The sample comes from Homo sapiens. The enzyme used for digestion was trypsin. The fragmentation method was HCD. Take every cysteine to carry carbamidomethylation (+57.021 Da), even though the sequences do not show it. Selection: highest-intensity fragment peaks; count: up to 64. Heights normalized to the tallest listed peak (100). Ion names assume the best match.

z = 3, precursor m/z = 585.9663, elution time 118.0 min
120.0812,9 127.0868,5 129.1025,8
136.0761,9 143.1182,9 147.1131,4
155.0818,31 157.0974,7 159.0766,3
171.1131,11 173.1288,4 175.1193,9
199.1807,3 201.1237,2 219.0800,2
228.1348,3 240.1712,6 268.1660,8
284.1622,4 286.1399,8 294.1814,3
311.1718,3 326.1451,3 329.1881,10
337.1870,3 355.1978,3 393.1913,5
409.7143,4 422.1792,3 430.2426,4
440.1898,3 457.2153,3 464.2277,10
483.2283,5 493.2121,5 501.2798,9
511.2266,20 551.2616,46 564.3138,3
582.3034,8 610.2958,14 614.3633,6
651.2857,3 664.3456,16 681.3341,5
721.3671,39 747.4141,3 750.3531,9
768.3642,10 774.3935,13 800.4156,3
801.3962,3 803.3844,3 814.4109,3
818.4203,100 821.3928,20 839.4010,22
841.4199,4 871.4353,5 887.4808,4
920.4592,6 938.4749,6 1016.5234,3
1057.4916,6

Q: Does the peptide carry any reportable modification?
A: No, none to report.

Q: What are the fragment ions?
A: 127.0868 -> int. PG-CO, 129.1025 -> int. VG-CO, 143.1182 -> a2, 155.0818 -> int. PG, 157.0974 -> int. VG, 159.0766 -> int. GT, 171.1131 -> b2, 173.1288 -> int. IS-CO, 175.1193 -> y1, 201.1237 -> int. IS, 219.0800 -> int. MS, 228.1348 -> b3, 268.1660 -> int. AVP, 311.1718 -> b4-H2O, 326.1451 -> int. PGGGG, 355.1978 -> int. VGTP, 393.1913 -> y3, 409.7143 -> y8++, 464.2277 -> y4, 551.2616 -> y5, 664.3456 -> y6, 721.3671 -> y7, 750.3531 -> b11-H2O, 768.3642 -> b11, 800.4156 -> y8-H2O, 801.3962 -> y8-NH3, 818.4203 -> y8, 821.3928 -> b12-H2O, 839.4010 -> b12, 920.4592 -> b13-H2O, 938.4749 -> b13

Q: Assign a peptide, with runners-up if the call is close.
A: AVGTPGGGGGGAVPGISAMSR
Est. probability: 99%
Other contenders: -

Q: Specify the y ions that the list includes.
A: y1, y3, y4, y5, y6, y7 and y8.

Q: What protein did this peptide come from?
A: Protein PRRC2A (PRRC2A, P48634), residues 1350 to 1370.

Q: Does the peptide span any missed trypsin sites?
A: None present.

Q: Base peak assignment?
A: The annotation at m/z 818.4203 is y8, which stands for the last 8 residues (PGISAMSR), charge 1+.